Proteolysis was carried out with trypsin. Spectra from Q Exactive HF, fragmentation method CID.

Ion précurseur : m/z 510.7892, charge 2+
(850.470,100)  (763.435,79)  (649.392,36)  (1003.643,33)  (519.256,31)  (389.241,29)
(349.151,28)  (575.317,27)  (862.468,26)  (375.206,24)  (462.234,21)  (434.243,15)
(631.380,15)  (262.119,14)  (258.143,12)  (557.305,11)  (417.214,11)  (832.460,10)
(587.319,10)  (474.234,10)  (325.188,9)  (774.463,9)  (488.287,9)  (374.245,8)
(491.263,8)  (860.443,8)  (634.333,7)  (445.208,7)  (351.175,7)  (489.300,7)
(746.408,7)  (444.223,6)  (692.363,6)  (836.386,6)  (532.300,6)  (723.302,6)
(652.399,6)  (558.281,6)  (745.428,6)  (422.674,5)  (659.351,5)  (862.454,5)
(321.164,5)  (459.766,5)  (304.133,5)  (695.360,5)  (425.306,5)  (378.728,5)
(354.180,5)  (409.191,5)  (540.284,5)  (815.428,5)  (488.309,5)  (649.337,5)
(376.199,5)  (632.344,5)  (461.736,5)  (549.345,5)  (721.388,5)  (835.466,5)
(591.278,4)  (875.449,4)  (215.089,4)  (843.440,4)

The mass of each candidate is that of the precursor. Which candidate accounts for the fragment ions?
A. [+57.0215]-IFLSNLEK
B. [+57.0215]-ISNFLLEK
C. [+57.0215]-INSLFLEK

Pick B, [+57.0215]-ISNFLLEK.

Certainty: 85%
Matched peaks:
| m/z | ion |
|---|---|
| 850.470 | y7 |
| 763.435 | y6 |
| 649.392 | y5 |
| 519.256 | b4 |
| 389.241 | y3 |
| 349.151 | int SNF |
| 375.206 | int NFL |
| 462.234 | int SNFL |
| 631.380 | y5-H2O |
| 262.119 | int NF |
| 258.143 | b2 |
| 832.460 | y7-H2O |
| 488.287 | int NFLL |
| 374.245 | int FLL |
| 491.263 | a4 |
| 746.408 | y6-NH3 |
| 745.428 | b6 |
| 354.180 | b3-H2O |
| 632.344 | b5 |